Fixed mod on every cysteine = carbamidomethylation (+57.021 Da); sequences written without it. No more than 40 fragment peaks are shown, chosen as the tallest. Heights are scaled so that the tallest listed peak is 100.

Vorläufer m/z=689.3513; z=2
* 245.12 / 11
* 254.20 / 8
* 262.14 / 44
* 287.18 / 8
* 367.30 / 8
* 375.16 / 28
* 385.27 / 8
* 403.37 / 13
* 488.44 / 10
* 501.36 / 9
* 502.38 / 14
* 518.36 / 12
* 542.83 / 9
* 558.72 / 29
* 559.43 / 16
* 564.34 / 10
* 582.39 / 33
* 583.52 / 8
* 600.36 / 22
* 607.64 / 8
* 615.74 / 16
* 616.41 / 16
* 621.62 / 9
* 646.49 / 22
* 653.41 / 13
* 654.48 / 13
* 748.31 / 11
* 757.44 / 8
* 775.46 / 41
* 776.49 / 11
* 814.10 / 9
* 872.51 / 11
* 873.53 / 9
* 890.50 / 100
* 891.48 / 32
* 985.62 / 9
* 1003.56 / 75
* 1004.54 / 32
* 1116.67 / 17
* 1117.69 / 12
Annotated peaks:
403.37 → y3
518.36 → y4
646.49 → y5
775.46 → y6
890.50 → y7
1003.56 → y8
502.38 → y8^2
1116.67 → y9
262.14 → b2
375.16 → b3
488.44 → b4
385.27 → y3-H2O
501.36 → y4-NH3
757.44 → y6-H2O
872.51 → y7-H2O
245.12 → b2-NH3
776.49 → y6 13C
891.48 → y7 13C
1004.54 → y8 13C
1117.69 → y9 13C
Proposed peptides:
  FNIIDEQDQKK (prob. 0.99)
Mods: none | Precursor mass error: -4.0 ppm | Intensity explained: 66% | Bond coverage: 7 of 10 | Protein's organism: Mesomycoplasma hyopneumoniae | Observed mass: 1376.688 Da | Residues whose order the peaks leave open: F1-N2, Q9-K11

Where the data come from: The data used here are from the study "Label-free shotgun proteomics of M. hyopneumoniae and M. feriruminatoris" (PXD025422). Organisms in this study: Mesomycoplasma hyopneumoniae 232 and Mycoplasma feriruminatoris. Sample details: strain: 232; material: cells; medium: Hayflick medium without glucose with 0.5% sodium pyruvate; time: 48 h growth. Proteolytic enzyme: trypsin. Instrument used: LTQ Orbitrap Velos. Fragmentation used: CID. Low-resolution MS/MS; allow 0.5 m/z on fragment masses.